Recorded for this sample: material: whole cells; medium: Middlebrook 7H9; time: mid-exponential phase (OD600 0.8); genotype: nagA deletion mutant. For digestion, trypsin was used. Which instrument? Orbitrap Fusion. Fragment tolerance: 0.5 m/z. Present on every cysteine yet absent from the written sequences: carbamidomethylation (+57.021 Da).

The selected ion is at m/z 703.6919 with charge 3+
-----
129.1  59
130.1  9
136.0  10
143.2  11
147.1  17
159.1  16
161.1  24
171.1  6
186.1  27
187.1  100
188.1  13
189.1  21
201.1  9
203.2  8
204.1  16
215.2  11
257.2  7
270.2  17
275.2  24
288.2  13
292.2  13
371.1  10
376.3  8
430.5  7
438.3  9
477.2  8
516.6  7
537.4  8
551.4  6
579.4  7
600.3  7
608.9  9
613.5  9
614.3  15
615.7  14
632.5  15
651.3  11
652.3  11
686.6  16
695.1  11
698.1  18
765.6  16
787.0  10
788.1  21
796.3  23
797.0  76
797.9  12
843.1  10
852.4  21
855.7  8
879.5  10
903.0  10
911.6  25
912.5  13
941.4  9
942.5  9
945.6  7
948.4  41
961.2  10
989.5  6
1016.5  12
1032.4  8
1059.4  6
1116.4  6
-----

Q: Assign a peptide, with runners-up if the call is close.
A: TIGKDGEYASAHNLDVYKK (99%)

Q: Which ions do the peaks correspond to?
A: 147.1 -> y1, 275.2 -> y2, 438.3 -> y3, 537.4 -> y4, 652.3 -> y5, 765.6 -> y6, 879.5 -> y7, 1016.5 -> y8, 855.7 -> y15++, 613.5 -> y16+++, 948.4 -> y17++, 632.5 -> y17+++, 215.2 -> b2, 615.7 -> b12++, 787.0 -> b15++, 129.1 -> y1-H2O, 257.2 -> y2-H2O, 187.1 -> a2, 136.0 -> imm(Y)

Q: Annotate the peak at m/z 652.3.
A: m/z: 652.3 | Ion: y5 | Description: the last 5 residues (DVYKK), charge 1+